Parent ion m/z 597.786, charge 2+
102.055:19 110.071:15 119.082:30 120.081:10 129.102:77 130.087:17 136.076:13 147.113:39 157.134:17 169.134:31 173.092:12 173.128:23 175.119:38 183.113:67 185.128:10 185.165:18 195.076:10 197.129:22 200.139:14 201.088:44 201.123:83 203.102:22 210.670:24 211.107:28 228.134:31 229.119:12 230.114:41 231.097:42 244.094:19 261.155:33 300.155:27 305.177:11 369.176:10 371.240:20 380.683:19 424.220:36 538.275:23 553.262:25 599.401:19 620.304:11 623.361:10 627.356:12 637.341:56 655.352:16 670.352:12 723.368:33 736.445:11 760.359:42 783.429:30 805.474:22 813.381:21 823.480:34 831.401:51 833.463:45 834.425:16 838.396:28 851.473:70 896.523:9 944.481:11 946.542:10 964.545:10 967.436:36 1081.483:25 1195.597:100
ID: INEDGIEYNK [99%]
Formula: C51H79N13O20
Calculated monoisotopic mass: 1193.5564 Da
Share of listed intensity explained: 27%
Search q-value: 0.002
From protein: L-asparaginase 1 (ansA, P26900)
Position in protein: 176-185
Species: Bacillus subtilis
Cleavage: one end was not made by the enzyme
Order not shown by the fragments: G5-I6
Fragment ions: 102.055 (imm. E), 129.102 (y(1)-H2O), 130.087 (y(1)-NH3), 136.076 (imm. Y), 147.113 (y(1)), 200.139 (a(2)), 211.107 (b(2)-NH3), 228.134 (b(2)), 261.155 (y(2)), 300.155 (GIE internal), 424.220 (y(3)), 553.262 (y(4)), 723.368 (y(6)), 838.396 (y(7)), 967.436 (y(8)), 1081.483 (y(9))

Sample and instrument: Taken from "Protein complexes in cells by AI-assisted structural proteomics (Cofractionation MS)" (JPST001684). The sample analysed here came from Bacillus subtilis subsp. subtilis str. 168. Experimental condition: strain: 168. Digestion of the proteins employed trypsin. The experiment used Q Exactive as its mass spectrometer.